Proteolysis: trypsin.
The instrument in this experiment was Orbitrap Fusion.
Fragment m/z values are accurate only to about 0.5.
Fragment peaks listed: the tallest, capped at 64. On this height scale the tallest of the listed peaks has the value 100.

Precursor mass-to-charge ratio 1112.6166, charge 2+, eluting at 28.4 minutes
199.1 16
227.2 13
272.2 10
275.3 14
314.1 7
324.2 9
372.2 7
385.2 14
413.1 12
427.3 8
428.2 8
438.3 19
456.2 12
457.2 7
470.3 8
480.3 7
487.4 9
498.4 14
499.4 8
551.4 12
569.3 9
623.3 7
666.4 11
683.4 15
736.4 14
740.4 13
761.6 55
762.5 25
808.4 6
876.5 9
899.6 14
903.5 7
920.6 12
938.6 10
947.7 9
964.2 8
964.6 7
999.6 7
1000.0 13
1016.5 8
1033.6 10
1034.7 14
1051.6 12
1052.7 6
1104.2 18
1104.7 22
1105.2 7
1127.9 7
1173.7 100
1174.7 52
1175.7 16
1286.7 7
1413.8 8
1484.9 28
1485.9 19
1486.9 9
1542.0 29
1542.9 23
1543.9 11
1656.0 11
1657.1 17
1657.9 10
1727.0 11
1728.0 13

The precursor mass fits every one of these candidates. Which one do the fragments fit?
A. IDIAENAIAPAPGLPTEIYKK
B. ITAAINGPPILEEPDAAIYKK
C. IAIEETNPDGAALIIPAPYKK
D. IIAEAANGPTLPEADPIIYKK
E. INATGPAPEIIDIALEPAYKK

Best fit: D

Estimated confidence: 99%
Fragment matches: a2 199.1; b2 227.2; y2 275.3; b4 427.3; y3 438.3; a5 470.3; b5-H2O 480.3; b5 498.4; y4 or b6-H2O 551.4; b6 569.3; b7-NH3 666.4; b7 683.4; b8 740.4; y6 761.6; y6+i 762.5; y7 876.5; y17(2+) 899.6; b10-H2O 920.6; b10 938.6; y8 947.7; y18(2+) 964.2; y19(2+) 999.6; b11-H2O 1033.6; b11-NH3 1034.7; b11 1051.6; b11+i 1052.7; y10 1173.7; y10+i 1174.7; y11 1286.7; y13 1484.9; y13+i 1485.9; y14 1542.0; y14+i 1542.9; y15 1656.0; y16 1727.0; y16+i 1728.0